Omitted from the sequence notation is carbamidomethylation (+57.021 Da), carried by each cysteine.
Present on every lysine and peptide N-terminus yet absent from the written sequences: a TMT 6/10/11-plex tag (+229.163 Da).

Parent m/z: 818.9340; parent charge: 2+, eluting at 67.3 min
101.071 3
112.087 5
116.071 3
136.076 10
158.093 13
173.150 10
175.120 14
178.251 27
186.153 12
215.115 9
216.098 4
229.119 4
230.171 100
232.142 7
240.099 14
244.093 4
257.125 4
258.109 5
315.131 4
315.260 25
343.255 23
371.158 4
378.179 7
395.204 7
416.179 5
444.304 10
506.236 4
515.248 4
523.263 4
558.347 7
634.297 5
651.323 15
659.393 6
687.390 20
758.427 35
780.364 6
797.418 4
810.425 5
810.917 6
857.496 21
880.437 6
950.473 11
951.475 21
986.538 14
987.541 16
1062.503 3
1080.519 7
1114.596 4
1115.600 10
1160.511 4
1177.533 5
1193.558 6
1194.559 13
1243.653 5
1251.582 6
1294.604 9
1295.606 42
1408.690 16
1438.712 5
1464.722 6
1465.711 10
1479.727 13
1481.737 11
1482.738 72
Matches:
1. ITNEAVEQQYGR (0.99)
Mods: only the fixed ones | Calculated mass: 1635.8419 Da | Error: +7.0 ppm | Cleavages seen: 11 of 11 | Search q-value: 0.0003 | Organism: Desulfitobacterium hafniense | Measured neutral mass: 1635.853 Da | Order not shown by the fragments: none
Explained peaks:
101.071 3 Q immonium
112.087 5 R-17 immonium
116.071 3 ?
136.076 10 Y immonium
158.093 13 y1-17
173.150 10 ?
175.120 14 y1
178.251 27 ?
186.153 12 ?
215.115 9 y2-17
216.098 4 ?
229.119 4 ?
230.171 100 whole tag
232.142 7 y2
240.099 14 ?
244.093 4 ?
257.125 4 ?
258.109 5 ?
315.131 4 NEA internal
315.260 25 a1
343.255 23 b1
371.158 4 ?
378.179 7 y3-17
395.204 7 y3
416.179 5 TNEA internal
444.304 10 b2
506.236 4 y4-17
515.248 4 ?
523.263 4 y4
558.347 7 b3
634.297 5 y5-17
651.323 15 y5
659.393 6 a4
687.390 20 b4
758.427 35 b5
780.364 6 y6
797.418 4 ?
810.425 5 precursor-17^2
810.917 6 ?
857.496 21 b6
880.437 6 ?
950.473 11 y8
951.475 21 ?
986.538 14 b7
987.541 16 b7 M+1
1062.503 3 ?
1080.519 7 ?
1114.596 4 b8
1115.600 10 ?
1160.511 4 ?
1177.533 5 ?
1193.558 6 y10
1194.559 13 ?
1243.653 5 ?
1251.582 6 ?
1294.604 9 y11
1295.606 42 ?
1408.690 16 ?
1438.712 5 ?
1464.722 6 ?
1465.711 10 ?
1479.727 13 ?
1481.737 11 ?
1482.738 72 ?

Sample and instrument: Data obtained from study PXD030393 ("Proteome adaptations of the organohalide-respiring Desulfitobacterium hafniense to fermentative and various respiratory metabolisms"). The sample analysed here came from Desulfitobacterium hafniense DCB-2. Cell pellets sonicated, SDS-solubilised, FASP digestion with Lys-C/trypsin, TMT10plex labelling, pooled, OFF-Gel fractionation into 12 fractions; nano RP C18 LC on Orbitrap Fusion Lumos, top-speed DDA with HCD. Conditions of this sample: strain: DCB-2; material: cells; extract: OFF-Gel peptide fraction; fraction: 03. Protease for the digest: trypsin. The instrument in this experiment was Orbitrap Fusion Lumos; ions were fragmented by HCD.